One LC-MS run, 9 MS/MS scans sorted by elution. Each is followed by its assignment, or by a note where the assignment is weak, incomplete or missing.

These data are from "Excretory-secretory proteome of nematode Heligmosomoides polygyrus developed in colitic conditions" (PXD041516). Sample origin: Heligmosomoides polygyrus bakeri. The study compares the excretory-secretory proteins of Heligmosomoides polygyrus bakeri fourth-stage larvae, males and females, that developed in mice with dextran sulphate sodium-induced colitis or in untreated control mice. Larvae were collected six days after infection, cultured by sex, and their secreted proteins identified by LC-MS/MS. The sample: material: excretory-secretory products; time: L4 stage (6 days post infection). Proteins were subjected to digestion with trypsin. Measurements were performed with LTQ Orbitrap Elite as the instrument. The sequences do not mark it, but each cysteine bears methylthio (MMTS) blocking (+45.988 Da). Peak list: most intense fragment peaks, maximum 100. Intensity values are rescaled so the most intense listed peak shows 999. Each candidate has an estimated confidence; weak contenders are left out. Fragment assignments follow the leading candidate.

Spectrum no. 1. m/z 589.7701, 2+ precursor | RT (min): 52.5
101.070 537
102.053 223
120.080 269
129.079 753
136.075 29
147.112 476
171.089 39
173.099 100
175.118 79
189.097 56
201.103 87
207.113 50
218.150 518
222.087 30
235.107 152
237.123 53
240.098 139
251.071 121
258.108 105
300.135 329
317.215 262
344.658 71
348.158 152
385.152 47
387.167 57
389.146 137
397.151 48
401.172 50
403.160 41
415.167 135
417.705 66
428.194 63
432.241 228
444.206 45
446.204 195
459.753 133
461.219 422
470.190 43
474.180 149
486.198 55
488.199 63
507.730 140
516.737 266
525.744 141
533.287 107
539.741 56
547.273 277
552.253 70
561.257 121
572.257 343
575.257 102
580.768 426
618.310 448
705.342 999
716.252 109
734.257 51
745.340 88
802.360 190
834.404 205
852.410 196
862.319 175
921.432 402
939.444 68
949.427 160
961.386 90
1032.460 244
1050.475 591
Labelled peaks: a2 (101.070), immonium F (120.080), y1 (147.112), int. FS-CO (207.113), y2 (218.150), int. FS (235.107), b3-H2O (240.098), b3 (258.108), y3 (317.215), y7-NH3²⁺ (344.658), y8-H2O²⁺ (417.705), y4 (432.241), y9²⁺ (461.219), y10-H2O²⁺ (516.737), y10²⁺ (525.744), y5 (547.273), y11-H2O²⁺ (552.253), y11²⁺ (561.257), prec-H2O²⁺ (580.768), y6 (618.310), y7 (705.342), y8-H2O (834.404), y8 (852.410), b9 (862.319), y9 (921.432), b10 (961.386), y10-H2O (1032.460), y10 (1050.475)
Candidate: GAES[Dehydrated]FSADDVAK (moderate, 80%) or GAE[Dehydrated]SFSADDVAK (very low, 10%)
Too few site-determining ions to place the modification firmly.
Protein: GLOBIN domain-containing protein (HPBE_LOCUS7986, A0A183FL83); Neutral mass: 1177.526 Da

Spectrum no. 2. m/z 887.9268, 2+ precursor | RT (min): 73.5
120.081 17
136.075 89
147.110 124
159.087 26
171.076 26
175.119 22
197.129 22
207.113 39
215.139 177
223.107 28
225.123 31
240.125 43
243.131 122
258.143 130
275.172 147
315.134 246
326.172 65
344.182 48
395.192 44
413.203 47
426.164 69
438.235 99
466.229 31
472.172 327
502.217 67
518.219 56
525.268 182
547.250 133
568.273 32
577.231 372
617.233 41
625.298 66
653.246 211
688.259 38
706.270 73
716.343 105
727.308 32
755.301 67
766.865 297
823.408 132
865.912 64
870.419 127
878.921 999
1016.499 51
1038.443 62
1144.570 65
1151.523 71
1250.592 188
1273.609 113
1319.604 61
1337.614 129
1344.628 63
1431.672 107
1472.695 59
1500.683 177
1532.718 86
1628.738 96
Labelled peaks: immonium Y (136.075), y1 (147.110), a2 (215.139), b2-H2O (225.123), b2 (243.131), y2-NH3 (258.143), y2 (275.172), b3-H2O (326.172), b3 (344.182), b4-H2O (413.203), y3 (438.235), y4 (525.268), y12²⁺ (716.343), y13²⁺ (766.865), y14²⁺ (823.408), y7-H2O (870.419), prec-H2O²⁺ (878.921), y8 (1016.499), b9 (1038.443), y9 (1144.570), b10 (1151.523), b11 (1250.592), y10 (1273.609), b12-H2O (1319.604), b12 (1337.614), y11 (1344.628), y12 (1431.672), a13 (1472.695), b13 (1500.683), y13 (1532.718), b14 (1628.738)
Candidate: ELTSAEQQELVSYQK with a sodium ion in place of a proton (+21.982 Da); the site is not settled (high, 90%)
Protein: Aspartyl protease inhibitor (HPBE_LOCUS8003, A0A183FL91); Neutral mass: 1773.839 Da

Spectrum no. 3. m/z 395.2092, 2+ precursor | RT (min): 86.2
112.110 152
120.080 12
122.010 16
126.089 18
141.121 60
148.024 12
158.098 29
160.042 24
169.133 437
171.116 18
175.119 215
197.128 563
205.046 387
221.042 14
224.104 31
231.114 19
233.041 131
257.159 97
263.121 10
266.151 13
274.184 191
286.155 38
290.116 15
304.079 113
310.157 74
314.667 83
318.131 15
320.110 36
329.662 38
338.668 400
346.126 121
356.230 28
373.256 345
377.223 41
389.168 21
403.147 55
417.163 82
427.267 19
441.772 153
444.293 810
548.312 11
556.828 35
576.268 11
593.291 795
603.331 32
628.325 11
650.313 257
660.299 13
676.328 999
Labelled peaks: a1 (112.110), a2 (169.133), y1 (175.119), b2 (197.128), int. CA (221.042), y2-NH3 (257.159), a3 (318.131), int. CAV (320.110), b3 (346.126), y3-NH3 (356.230), y3 (373.256), a4 (389.168), b4 (417.163), y4-NH3 (427.267), y4 (444.293), y5-NH3 (576.268), y5 (593.291), y6 (650.313)
Candidate: [Delta:H(2)C(2)]-LGCAVVR (moderate, 80%) or anything else (very low, 20%)
Neutral mass: 788.404 Da

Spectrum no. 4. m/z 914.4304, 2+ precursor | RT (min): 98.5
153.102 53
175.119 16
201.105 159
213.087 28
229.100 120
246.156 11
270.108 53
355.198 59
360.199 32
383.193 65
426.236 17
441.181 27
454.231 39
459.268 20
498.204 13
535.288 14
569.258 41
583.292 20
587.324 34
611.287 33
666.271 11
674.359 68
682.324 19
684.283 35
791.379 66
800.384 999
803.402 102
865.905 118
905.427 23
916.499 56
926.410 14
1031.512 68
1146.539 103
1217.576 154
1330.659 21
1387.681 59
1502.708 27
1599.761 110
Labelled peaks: y1 (175.119), a2 (201.105), int. PD (213.087), b2 (229.100), y2 (246.156), int. PDG (270.108), y3 (360.199), int. PDGL (383.193), b4 (441.181), int. PDGLA (454.231), y4 (459.268), b5 (498.204), int. PDGLAD (569.258), a6 (583.292), y6 (587.324), b6 (611.287), y7 (674.359), b7 (682.324), y16-H2O²⁺ (791.379), y16²⁺ (800.384), y8 (803.402), y17²⁺ (865.905), prec-H2O²⁺ (905.427), y10 (1031.512), y11 (1146.539), y12 (1217.576), y13 (1330.659), y14 (1387.681), y15 (1502.708), y16 (1599.761)
Candidate: PMPDGLADDIESGAVNAR (very high, 99%)
Elemental formula: C75H122N22O29S; Precursor error: -0.3 ppm; Protein: Tr-type G domain-containing protein (HPBE_LOCUS10213, A0A183FR02); Neutral mass: 1826.846 Da

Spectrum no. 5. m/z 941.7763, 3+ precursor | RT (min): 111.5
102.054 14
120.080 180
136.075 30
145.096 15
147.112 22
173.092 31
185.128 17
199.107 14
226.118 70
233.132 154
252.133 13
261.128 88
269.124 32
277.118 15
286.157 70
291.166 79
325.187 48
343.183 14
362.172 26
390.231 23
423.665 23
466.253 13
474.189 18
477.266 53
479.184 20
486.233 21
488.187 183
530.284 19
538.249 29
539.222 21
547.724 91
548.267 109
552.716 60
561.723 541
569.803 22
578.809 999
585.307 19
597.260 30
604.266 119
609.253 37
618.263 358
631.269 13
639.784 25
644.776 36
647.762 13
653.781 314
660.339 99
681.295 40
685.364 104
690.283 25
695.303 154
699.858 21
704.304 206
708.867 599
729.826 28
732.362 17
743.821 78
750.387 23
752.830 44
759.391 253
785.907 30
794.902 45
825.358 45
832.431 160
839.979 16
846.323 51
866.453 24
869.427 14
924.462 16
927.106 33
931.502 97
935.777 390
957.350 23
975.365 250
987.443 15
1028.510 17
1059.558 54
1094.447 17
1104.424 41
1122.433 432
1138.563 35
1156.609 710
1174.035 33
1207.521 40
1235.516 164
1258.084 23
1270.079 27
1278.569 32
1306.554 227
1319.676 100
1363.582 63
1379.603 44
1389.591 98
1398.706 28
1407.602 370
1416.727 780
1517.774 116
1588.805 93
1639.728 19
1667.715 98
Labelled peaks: a1 (102.054), immonium F (120.080), immonium Y (136.075), int. AT-CO (145.096), y1 (147.112), int. AT (173.092), int. LA (185.128), int. TP (199.107), int. PQ (226.118), b2-NH3 (269.124), int. EF (277.118), y3 (291.166), int. PQV (325.187), y7²⁺ (343.183), int. TPY (362.172), y4 (390.231), b8²⁺ (423.665), y9²⁺ (466.253), y5 (477.266), b9-H2O²⁺ (479.184), int. PYPQ (486.233), b9²⁺ (488.187), y10²⁺ (530.284), b10-H2O²⁺ (552.716), b10²⁺ (561.723), y11-H2O²⁺ (569.803), y11²⁺ (578.809), int. PYPQV (585.307), b11-H2O²⁺ (609.253), b11²⁺ (618.263), b12-H2O²⁺ (644.776), b12²⁺ (653.781), y12²⁺ (660.339), y7 (685.364), b13-H2O²⁺ (695.303), y13-H2O²⁺ (699.858), b13²⁺ (704.304), y13²⁺ (708.867), b14-H2O²⁺ (743.821), y14-H2O²⁺ (750.387), b14²⁺ (752.830), y14²⁺ (759.391), y15-H2O²⁺ (785.907), y15²⁺ (794.902), b15-H2O²⁺ (825.358), y8 (832.431), b8 (846.323), y9 (931.502), prec-H2O³⁺ (935.777), b9-H2O (957.350), b9 (975.365), b18-H2O²⁺ (987.443), y10 (1059.558), b10-H2O (1104.424), b10 (1122.433), y11 (1156.609), b21²⁺ (1174.035), a11 (1207.521), b11 (1235.516), b23-H2O²⁺ (1258.084), b12 (1306.554), y12 (1319.676), a13 (1379.603), b13-H2O (1389.591), y13-H2O (1398.706), b13 (1407.602), y13 (1416.727), y14 (1517.774), y15 (1588.805), a15 (1639.728), b15 (1667.715)
Candidate: ERPAGCGEEFLATPYPQVFHASVGSK (moderate, 75%) or anything else (very low, 25%)
Neutral mass: 2822.307 Da

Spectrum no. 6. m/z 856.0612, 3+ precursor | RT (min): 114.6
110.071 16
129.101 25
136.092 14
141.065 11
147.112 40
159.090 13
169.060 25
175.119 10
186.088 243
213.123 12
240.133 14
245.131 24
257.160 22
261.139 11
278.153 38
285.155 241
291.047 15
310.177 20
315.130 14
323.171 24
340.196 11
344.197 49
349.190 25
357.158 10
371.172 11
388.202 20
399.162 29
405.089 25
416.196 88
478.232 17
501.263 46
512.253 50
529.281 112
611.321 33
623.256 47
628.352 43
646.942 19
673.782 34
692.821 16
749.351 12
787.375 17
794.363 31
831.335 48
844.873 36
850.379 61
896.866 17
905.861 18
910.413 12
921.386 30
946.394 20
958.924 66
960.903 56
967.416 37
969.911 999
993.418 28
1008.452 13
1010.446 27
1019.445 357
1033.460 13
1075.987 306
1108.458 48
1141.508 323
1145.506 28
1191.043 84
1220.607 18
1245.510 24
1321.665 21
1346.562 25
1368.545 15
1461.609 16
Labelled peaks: none made
Candidate: unassigned
Neutral mass: 2565.162 Da

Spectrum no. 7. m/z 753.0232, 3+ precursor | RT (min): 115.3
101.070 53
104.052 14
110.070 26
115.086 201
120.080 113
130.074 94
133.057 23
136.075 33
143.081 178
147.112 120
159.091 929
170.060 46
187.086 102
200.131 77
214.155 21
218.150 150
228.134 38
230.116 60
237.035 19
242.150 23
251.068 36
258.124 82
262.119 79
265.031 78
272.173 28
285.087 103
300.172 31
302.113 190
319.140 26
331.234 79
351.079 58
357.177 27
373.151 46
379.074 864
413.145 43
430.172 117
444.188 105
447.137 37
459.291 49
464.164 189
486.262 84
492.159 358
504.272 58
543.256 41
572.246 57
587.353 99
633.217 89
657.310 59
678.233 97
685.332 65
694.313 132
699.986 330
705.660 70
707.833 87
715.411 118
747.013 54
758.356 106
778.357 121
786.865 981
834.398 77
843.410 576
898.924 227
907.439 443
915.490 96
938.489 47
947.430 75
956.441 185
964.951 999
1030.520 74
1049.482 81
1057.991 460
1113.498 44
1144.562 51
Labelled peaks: none made
Candidate: not identified
Neutral mass: 2256.048 Da

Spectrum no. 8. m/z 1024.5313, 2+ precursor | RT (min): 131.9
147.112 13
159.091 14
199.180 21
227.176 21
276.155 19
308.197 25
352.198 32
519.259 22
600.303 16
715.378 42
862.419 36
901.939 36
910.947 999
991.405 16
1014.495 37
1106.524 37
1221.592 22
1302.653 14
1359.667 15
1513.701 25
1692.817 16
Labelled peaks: y1 (147.112), immonium W (159.091), a2 (199.180), b2 (227.176), y2 (276.155), int. LPP (308.197), y4 (519.259), int. PPIYE (600.303), y6 (715.378), y15²⁺ (862.419), y16-H2O²⁺ (901.939), y16²⁺ (910.947), y11 (1221.592), y13 (1513.701)
Candidate: LLPPIYENGFSTPVGWEK at M+1 (high, 90%)
Elemental formula: C98H143N21O27; Neutral mass: 2047.048 Da (M+1 peak)

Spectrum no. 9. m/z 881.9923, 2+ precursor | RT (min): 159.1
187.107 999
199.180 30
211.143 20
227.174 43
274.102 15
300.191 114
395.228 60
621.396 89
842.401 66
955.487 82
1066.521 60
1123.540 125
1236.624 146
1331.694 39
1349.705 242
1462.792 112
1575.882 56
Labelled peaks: b2 (187.107), int. LL-CO (199.180), int. LL (227.174), b3 (300.191), y10 (1236.624), y11-H2O (1331.694), y11 (1349.705), y12 (1462.792), y13 (1575.882)
Candidate: VSLLLKTLKCASHFR at M+1 (moderate, 70%) or anything else (very low, 30%)
Neutral mass: 1761.970 Da (M+1 peak)